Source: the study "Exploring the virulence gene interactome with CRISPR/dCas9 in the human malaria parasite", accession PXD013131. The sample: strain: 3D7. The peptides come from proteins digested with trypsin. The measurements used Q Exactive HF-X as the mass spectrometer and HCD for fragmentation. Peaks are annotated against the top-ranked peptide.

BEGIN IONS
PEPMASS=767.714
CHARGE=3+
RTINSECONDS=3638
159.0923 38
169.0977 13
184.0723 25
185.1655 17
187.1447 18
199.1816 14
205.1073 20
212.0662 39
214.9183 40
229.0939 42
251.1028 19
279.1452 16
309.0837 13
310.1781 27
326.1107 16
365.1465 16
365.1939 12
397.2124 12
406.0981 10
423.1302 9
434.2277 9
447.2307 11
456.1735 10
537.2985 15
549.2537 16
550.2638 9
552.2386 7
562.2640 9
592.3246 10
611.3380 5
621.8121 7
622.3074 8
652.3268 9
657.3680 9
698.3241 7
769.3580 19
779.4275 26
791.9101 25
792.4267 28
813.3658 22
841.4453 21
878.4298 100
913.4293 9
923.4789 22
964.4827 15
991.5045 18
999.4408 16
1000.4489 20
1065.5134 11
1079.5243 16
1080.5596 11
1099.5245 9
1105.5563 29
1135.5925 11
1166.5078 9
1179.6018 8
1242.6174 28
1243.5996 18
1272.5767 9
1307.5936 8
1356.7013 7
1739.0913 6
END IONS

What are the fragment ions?
878.43 y7; 229.09 b2; 212.07 b2-NH3; 1105.56 y9; 1242.62 y10; 310.18 y2; 791.91 y13^2+; 841.45 y14^2+; 991.50 y8; 326.11 b3-NH3; 537.30 y4; 365.19 internal NIH; 456.17 internal PEDN; 652.33 y5; 621.81 y10^2+

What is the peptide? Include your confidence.
NNNNYVLNIHNIPEDNLYK [99%]

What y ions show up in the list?
y2, y4, y5, y7, y8, y9, y10, y13 and y14.

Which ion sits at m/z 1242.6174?
mz=1242.6174; ion=y10; description=the last 10 residues (HNIPEDNLYK), charge 1+